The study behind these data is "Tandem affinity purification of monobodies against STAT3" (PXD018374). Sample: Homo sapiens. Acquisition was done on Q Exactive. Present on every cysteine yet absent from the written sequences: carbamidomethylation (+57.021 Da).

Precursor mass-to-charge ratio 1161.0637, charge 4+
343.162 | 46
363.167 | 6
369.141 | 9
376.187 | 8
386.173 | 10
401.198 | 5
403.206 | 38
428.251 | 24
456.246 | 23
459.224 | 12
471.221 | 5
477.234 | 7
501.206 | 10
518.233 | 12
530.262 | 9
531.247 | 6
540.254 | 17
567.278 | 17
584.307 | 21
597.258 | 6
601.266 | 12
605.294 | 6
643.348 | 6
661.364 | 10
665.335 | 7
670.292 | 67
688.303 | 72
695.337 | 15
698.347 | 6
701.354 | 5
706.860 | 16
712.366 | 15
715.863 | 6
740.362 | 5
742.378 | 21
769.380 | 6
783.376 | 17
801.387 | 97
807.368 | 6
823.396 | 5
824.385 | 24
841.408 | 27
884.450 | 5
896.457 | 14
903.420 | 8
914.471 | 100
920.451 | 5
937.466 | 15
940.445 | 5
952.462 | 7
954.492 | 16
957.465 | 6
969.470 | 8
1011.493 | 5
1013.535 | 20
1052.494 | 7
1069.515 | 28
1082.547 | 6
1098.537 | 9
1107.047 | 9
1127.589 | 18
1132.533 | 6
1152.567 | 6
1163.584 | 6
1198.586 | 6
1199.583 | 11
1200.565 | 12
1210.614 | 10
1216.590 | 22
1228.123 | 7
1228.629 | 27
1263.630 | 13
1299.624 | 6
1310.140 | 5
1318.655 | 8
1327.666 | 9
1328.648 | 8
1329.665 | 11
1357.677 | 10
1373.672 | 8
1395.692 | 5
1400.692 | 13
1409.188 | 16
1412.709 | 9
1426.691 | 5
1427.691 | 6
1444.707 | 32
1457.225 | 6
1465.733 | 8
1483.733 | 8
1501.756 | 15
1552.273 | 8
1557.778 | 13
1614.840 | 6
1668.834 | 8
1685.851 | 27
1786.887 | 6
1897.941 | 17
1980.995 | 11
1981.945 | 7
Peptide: unidentified